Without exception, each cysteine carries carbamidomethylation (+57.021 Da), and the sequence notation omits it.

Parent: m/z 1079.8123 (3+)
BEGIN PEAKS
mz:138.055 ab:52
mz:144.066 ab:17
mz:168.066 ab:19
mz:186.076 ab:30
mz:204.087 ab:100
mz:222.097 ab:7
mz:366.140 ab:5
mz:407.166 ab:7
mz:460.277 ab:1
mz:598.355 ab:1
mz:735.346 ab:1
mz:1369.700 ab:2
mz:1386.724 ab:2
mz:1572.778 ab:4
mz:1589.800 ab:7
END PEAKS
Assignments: none made
Peptide matches: none found
Measured neutral mass: 3236.415 Da

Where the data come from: Source organism: Equus caballus. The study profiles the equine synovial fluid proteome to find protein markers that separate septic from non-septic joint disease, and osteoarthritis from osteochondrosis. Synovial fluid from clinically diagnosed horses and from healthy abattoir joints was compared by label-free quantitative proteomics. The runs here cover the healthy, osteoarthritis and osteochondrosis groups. Sample details: material: synovial fluid; health: osteoarthritis; extract: ProteoMiner low-abundance protein enrichment, on-bead tryptic digest. The sample was digested using trypsin. Recorded on Q Exactive.